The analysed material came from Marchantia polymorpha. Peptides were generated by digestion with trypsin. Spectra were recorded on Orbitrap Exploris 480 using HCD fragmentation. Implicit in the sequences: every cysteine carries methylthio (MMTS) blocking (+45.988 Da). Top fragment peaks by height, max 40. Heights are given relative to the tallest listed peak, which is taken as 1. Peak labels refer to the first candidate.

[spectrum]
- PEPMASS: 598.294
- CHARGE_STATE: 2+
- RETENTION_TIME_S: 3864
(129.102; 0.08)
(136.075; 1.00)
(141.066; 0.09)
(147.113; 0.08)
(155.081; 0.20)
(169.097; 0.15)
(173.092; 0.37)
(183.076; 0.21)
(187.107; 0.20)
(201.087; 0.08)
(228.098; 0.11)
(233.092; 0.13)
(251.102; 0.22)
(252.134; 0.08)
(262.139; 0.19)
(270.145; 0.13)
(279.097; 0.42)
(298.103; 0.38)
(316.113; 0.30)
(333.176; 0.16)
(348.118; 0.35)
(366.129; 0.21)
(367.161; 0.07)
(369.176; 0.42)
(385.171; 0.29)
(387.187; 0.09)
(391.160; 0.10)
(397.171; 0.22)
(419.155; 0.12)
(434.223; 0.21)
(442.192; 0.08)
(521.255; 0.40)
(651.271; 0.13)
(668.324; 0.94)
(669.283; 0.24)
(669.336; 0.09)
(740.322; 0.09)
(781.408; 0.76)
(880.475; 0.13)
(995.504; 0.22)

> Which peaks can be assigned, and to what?
147.113 is y1 +K; 262.139 is y2 +D; 333.176 is y3 +A; 434.223 is y4 +T; 521.255 is y5 +S; 668.324 is y6 +F; 781.408 is y7 +I; 880.475 is y8 +V; 995.504 is y9 +D; 201.087 is b2 +EA; 316.113 is b3 +D; 129.102 is y1-H2O; 183.076 is b2-H2O; 298.103 is b3-H2O; 397.171 is b4-H2O; 173.092 is a2

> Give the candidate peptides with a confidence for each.
EADVIFSTADK (prob. 99%)